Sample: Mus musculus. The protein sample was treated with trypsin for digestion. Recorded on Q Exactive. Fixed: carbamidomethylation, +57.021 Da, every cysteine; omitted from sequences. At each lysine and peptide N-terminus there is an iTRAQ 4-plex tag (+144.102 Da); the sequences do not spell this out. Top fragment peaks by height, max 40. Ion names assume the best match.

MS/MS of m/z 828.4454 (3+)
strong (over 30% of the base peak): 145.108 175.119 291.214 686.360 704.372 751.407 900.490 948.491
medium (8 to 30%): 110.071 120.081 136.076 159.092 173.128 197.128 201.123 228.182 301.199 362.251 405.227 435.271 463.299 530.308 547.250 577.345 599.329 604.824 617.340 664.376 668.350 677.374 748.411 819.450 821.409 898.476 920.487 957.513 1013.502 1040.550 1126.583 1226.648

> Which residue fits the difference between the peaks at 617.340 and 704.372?
Difference 87.032, in line with serine (S) (residue mass 87.032).

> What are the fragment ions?
y1 +K 291.214, y2 +A 362.251, y3 +T 463.299, y4 +N 577.345, y5 +S 664.376, y6 +S 751.407, y7 +F 898.476, y8 +D 1013.502, y9 +I 1126.583, b4 530.308, b5 +S 617.340, b6 +S 704.372, b8 +PV 900.490, b9 +G 957.513, b5-H2O 599.329, b6-H2O 686.360, b10-H2O 1040.550, b12-H2O 1226.648, int TV-CO 173.128, int PV 197.128, int TV 201.123, imm. F 120.081, cleaved tag 145.108

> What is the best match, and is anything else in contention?
IGNTSSPVGTVSLIDFSSNTAK - 99%

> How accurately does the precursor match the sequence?
The calculated value is m/z 828.4459, and the resulting error is -0.6 ppm.

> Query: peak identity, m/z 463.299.
Ion: y3. m/z: 463.299. Corresponds to the last 3 residues (TAK), charge 1+.

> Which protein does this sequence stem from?
Calcium-binding and spermatid-specific protein 1 (Cabs1, Q8C633), residues 118 to 139.